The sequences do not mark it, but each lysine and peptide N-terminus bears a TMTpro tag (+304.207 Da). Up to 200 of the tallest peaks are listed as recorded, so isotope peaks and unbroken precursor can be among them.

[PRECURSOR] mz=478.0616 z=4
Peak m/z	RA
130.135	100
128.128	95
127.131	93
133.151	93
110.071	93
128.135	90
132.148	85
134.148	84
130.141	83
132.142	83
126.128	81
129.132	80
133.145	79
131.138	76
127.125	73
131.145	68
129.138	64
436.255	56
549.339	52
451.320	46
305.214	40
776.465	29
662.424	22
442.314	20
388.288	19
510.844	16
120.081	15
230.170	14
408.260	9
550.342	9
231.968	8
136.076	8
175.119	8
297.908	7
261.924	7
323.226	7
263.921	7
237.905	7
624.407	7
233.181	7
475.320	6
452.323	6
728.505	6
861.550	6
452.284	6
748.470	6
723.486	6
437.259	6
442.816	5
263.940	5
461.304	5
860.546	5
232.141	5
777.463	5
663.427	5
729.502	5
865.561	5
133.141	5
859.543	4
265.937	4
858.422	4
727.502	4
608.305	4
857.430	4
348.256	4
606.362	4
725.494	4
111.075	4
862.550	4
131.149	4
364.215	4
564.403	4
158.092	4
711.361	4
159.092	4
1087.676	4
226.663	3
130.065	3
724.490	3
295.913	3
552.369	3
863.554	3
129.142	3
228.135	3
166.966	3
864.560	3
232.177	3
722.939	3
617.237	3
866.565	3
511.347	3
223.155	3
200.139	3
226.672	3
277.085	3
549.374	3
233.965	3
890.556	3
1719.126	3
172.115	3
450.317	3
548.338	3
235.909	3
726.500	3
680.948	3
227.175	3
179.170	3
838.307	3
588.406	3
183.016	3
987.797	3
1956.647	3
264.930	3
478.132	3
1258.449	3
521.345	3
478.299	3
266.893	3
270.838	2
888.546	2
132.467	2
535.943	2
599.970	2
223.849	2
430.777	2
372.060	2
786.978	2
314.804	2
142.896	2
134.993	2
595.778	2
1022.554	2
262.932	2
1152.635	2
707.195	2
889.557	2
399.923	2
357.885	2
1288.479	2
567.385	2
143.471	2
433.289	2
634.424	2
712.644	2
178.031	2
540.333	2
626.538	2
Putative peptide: MLLNLHKK
Assignment confidence: confident
Alternatives: nothing close
Elemental formula: C69[13C]21H156N16[15N]6O19S
Mass error: +0.4 ppm
Intensity explained: 82%
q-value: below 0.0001
From protein: 26S proteasome non-ATPase regulatory subunit 14 (PSMD14, O00487)
Observed mass: 1908.217 Da
Order not fixed by the main ion series: none
Peaks accounted for: 110.071 [immonium H], 111.075 [immonium H+i], 126.128 [reporter ion], 127.125 [reporter ion], 127.131 [reporter ion], 128.128 [reporter ion], 128.135 [reporter ion], 129.132 [reporter ion], 129.138 [reporter ion], 129.142 [reporter ion], 130.135 [reporter ion], 130.141 [reporter ion], 131.138 [reporter ion], 131.145 [reporter ion], 131.149 [reporter ion], 132.142 [reporter ion], 132.148 [reporter ion], 133.141 [reporter ion], 133.145 [reporter ion], 133.151 [reporter ion], 134.148 [reporter ion], 200.139 [int LN-CO], 227.175 [int LL], 228.135 [int LN], 305.214 [whole tag], 408.260 [a1], 436.255 [b1], 437.259 [b1+i], 442.314 [y2^2], 442.816 [y2^2+i], 451.320 [y1], 452.323 [y1+i], 510.844 [y3^2], 511.347 [y3^2+i], 521.345 [a2], 549.339 [b2], 550.342 [b2+i], 567.385 [y4^2], 624.407 [y5^2], 634.424 [a3], 662.424 [b3], 663.427 [b3+i], 680.948 [y6^2], 748.470 [a4], 776.465 [b4], 777.463 [b4+i]

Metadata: Taxon: Homo sapiens. Conditions of this sample: strain: LNCaP; material: nuclear lysate. Digestion: trypsin. MS instrument: Orbitrap Exploris 480 | fragmentation: HCD.